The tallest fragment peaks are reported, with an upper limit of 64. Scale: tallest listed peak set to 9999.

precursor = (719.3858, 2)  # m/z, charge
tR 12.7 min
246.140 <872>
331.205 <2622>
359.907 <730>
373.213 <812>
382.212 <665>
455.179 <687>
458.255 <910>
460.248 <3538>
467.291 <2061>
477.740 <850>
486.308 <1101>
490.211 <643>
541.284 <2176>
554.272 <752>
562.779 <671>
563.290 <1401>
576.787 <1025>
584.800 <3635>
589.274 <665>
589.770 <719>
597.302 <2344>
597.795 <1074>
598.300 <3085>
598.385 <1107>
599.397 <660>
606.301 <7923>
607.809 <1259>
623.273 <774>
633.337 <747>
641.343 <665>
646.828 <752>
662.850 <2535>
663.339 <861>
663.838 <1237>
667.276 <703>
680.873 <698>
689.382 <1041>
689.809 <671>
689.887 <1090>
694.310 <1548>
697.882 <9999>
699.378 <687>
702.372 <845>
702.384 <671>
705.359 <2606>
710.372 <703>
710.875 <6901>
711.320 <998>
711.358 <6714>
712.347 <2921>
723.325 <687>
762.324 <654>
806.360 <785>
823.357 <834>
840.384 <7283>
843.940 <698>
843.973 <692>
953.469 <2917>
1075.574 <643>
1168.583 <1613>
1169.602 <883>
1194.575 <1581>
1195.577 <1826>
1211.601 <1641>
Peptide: IISK(+43.01)IENHEGVR
Confidence: strong
Modified residues: carbamylation on K4
Formula: C61H104N20O20
Share of listed intensity explained: 44%
Bonds covered: 8 of 11
Measured neutral mass: 1436.757 Da
Order not fixed by the main ion series: E6-N7, G10-R12
Labelled peaks:
  606.301 y10^2+
  840.384 y7
  710.875 p-NH3^2+
  460.248 y4
  953.469 y8
  331.205 y3
  662.850 y11^2+
  597.302 y5
  467.291 b4-H2O
  1195.577 y10-NH3 isotope
  1211.601 y10
  1194.575 y10-NH3
  694.310 y6-NH3
  598.385 b5
  597.795 y10-NH3^2+
  823.357 y7-NH3
  554.272 y9-NH3^2+
  710.372 p-H2O^2+
  562.779 y9^2+

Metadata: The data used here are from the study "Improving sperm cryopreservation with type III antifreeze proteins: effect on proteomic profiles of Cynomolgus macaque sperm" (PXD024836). The sample: organism: Macaca fascicularis; material: sperm. Proteins were proteolysed with trypsin. Instrument: timsTOF Pro.